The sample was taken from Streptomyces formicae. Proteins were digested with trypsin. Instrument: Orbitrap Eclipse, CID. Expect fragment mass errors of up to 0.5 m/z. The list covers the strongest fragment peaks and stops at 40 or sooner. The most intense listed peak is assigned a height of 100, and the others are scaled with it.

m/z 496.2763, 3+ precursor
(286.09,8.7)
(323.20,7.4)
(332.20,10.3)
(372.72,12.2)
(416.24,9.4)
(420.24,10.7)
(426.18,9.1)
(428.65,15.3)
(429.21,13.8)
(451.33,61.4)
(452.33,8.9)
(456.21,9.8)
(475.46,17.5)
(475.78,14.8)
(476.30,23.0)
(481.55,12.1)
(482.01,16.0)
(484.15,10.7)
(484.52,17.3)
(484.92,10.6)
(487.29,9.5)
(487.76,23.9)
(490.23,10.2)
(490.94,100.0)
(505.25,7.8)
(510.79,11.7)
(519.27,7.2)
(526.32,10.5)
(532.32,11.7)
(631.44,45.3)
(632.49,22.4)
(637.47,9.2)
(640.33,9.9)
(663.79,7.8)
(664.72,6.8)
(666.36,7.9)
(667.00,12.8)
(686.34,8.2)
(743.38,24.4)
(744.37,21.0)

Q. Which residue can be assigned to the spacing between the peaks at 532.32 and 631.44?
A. Spacing 99.12 -> valine (V), residue mass 99.07.

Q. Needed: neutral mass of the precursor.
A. In daltons, 1485.807, from (m/z − 1.00728) × 3.

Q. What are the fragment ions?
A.
- y3-NH3, 426.18
- y8²⁺, 428.65
- b2, 475.46
- b8²⁺, 487.29
- b3, 532.32
- b4, 631.44
- b4+i, 632.49
- y6, 686.34
- y7, 743.38

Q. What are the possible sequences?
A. {"(tmtpro)-GLGVIGDGAMHR": 0.99}